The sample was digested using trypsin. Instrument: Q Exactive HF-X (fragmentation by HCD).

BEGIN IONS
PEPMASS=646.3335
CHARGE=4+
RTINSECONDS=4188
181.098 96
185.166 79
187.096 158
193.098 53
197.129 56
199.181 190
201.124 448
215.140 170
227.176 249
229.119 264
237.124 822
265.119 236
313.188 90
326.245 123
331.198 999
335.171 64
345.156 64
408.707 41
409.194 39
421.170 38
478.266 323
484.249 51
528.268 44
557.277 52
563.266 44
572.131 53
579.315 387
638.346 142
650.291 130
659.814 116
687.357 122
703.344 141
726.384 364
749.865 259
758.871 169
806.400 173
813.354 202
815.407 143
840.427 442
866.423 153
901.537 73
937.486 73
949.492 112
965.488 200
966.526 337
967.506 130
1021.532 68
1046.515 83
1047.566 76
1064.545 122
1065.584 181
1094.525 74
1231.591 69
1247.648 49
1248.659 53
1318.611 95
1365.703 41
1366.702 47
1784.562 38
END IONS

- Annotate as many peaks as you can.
  * 197.129 = int(TL-H2O)
* 199.181 = int(LI-CO)
* 201.124 = int(DL-CO)
* 215.140 = int(TL)
* 227.176 = int(LI)
* 229.119 = int(DL)
* 237.124 = a2
* 265.119 = b2
* 313.188 = y3-H2O
* 331.198 = y3
* 421.170 = b4-H2O
* 478.266 = y4
* 579.315 = y5
* 659.814 = b12²⁺
* 726.384 = y6
* 749.865 = b14-H2O²⁺
* 758.871 = b14²⁺
* 806.400 = b15-H2O²⁺
* 815.407 = b15²⁺
* 840.427 = y7
* 965.488 = b9
* 1094.525 = b10
* 1231.591 = b11
* 1247.648 = y11-NH3
* 1248.659 = y11-NH3+i
* 1318.611 = b12

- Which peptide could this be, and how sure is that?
  TYSSGIKDLEHSPTLINFTFPSK
Probability: 99%
Lower-ranked matches: -

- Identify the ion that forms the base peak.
  The identity of the m/z 331.198 peak is y3: the last 3 residues (PSK), charge 1+.

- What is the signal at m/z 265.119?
  For m/z 265.119, the assignment is b2: the first 2 residues (TY), charge 1+.

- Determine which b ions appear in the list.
  b2, b9, b10, b11, b12, b14 and b15.

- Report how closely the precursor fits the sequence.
  Theory gives m/z 646.3339; the error is then -0.6 ppm.